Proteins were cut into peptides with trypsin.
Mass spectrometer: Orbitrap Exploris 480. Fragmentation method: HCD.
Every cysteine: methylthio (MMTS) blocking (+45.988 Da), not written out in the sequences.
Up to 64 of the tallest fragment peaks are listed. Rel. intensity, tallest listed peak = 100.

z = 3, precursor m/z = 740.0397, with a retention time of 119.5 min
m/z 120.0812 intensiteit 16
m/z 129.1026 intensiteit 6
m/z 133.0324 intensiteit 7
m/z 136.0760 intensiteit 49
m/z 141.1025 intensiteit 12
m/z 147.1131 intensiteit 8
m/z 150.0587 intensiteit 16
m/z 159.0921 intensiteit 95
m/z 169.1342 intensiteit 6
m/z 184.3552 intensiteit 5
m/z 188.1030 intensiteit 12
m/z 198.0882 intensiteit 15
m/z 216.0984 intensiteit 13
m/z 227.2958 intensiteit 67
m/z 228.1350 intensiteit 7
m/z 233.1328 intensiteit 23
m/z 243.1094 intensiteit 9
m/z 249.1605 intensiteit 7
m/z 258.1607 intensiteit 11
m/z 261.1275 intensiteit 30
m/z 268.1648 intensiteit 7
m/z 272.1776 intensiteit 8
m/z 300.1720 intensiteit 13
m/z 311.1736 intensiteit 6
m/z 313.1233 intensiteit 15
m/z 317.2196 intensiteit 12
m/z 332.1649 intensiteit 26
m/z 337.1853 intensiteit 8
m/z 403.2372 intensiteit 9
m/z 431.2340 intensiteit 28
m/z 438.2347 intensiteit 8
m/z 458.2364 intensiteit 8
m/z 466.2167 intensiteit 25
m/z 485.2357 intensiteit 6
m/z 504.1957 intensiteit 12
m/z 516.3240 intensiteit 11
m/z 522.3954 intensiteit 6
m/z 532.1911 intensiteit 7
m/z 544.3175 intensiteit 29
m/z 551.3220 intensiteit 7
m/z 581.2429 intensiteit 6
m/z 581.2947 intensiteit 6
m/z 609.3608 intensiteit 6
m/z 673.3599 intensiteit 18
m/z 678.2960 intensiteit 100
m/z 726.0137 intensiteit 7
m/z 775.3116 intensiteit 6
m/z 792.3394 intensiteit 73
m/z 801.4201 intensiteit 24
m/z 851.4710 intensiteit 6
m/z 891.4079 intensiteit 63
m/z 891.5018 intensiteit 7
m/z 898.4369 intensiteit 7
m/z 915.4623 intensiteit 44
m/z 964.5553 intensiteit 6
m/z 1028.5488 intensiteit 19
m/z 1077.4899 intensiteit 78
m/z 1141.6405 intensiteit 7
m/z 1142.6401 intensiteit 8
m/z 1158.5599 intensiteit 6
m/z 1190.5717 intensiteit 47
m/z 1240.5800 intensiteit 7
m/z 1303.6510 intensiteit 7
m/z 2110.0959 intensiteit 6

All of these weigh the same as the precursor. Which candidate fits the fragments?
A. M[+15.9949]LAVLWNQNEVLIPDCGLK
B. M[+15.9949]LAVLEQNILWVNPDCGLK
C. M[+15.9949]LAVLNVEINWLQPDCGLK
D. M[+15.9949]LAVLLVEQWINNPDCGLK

M[+15.9949]LAVLEQNILWVNPDCGLK, listed as B. Matched ions (b and y): 9 for A, 19 for B, 9 for C and 10 for D.

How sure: 99%
Peak annotations: 129.1026: y1-H2O, 147.1131: y1, 159.0921: immonium W, 228.1350: int. NI, 233.1328: a2, 243.1094: int. QN, 261.1275: b2, 268.1648: b3-CH4SO, 272.1776: int. LW-CO, 300.1720: int. LW, 311.1736: int. VNP, 317.2196: y3, 332.1649: b3, 403.2372: a4, 431.2340: b4, 466.2167: y4, 485.2357: int. LEQN, 516.3240: a5, 532.1911: int. PDCGL, 544.3175: b5, 581.2429: y5, 609.3608: b6-CH4SO, 673.3599: b6, 678.2960: y6, 775.3116: y7-NH3, 792.3394: y7, 801.4201: b7, 891.4079: y8, 898.4369: b8-NH3, 915.4623: b8, 1028.5488: b9, 1077.4899: y9, 1141.6405: b10, 1142.6401: b10 isotope, 1190.5717: y10, 1303.6510: y11